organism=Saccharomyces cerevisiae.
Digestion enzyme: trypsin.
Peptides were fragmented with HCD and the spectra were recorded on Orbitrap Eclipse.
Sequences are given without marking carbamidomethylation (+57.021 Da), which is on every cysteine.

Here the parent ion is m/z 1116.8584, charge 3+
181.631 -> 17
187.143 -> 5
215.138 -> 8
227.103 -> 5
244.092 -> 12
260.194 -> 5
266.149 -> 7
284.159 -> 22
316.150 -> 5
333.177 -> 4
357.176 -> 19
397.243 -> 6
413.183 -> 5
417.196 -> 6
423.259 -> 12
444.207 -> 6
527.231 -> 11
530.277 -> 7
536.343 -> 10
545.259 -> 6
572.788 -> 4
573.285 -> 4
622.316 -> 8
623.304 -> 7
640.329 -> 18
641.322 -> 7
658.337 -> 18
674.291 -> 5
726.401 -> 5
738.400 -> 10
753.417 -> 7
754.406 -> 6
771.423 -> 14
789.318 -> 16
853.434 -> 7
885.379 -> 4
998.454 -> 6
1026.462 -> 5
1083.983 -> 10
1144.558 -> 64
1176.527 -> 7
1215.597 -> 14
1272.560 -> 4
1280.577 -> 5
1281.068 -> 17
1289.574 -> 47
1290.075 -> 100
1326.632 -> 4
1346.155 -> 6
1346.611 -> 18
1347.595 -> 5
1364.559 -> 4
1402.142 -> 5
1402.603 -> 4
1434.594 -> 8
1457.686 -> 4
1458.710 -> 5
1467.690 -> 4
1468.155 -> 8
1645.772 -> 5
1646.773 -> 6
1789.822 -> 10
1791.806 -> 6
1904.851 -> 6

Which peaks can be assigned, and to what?
a2 = 187.143, b2 = 215.138, int. PE = 227.103, int. DQ = 244.092, y2 = 260.194, b3-H2O = 284.159, int. SID = 316.150, int. IDQ = 357.176, b4-H2O = 397.243, int. PEW = 413.183, int. TSID = 417.196, y3 = 423.259, int. SIDQ = 444.207, b5 = 530.277, y4 = 536.343, y10 2+ = 572.788, y10 2+ M+1 = 573.285, b6-H2O = 640.329, b6 = 658.337, int. PEWNF = 674.291, y6 = 738.400, b7-H2O = 753.417, b7 = 771.423, int. PEWNFD = 789.318, y7 = 853.434, y19 2+ = 1026.462, y10 = 1144.558, y21 2+ = 1176.527, y11 = 1215.597, y23-H2O 2+ = 1280.577, y23-NH3 2+ = 1281.068, y23 2+ = 1289.574, y23 2+ M+1 = 1290.075, y12-NH3 = 1326.632, y13 = 1457.686, y15 = 1645.772, y15 M+1 = 1646.773, y17 = 1789.822, y18 = 1904.851

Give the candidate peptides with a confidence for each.
ITSIDQLPEWNFDGSSTNQAPGHDSDIYLK
P(correct): 99%

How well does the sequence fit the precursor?
The expected m/z is 1116.8600, making the error -1.5 ppm.